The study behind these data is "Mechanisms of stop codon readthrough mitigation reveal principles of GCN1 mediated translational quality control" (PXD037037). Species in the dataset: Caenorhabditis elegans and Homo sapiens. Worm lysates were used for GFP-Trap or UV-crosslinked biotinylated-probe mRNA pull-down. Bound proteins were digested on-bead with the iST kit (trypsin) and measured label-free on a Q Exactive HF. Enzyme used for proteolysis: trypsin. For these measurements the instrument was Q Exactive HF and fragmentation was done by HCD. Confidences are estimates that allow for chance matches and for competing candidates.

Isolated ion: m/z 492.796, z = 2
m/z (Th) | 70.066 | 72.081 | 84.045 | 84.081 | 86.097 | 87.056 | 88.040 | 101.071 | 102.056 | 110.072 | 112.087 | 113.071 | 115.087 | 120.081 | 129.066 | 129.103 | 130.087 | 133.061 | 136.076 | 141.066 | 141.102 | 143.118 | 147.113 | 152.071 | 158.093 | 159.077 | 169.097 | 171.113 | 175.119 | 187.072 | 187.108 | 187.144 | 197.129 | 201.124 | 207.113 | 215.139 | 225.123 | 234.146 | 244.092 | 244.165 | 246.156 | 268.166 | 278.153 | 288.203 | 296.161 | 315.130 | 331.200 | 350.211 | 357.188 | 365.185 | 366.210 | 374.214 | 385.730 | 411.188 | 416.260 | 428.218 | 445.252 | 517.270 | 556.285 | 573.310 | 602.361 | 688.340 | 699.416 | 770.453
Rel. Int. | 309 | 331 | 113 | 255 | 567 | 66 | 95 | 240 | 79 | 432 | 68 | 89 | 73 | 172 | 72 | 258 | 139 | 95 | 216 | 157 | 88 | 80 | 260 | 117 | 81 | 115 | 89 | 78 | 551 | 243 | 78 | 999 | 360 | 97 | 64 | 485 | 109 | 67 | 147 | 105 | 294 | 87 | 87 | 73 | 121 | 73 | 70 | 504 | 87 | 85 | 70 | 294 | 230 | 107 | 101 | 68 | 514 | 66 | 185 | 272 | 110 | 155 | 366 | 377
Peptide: TIAPK(+58.01)IQR
How sure: more likely than not
Fragment annotation:
imm(P): 70.07
imm(Q-NH3): 84.05
imm(L/I): 86.10
imm(Q): 101.07
imm(R-NH3): 112.09
int(AP-CO): 141.10
y1-NH3+: 158.09
int(AP): 169.10
y1+: 175.12
a2+: 187.14
b2-H2O+: 197.13
b2+: 215.14
b3-H2O+: 268.17
y5++: 350.21
y6++: 385.73
y3+: 416.26
y4+: 602.36
y5+: 699.42
y6+: 770.45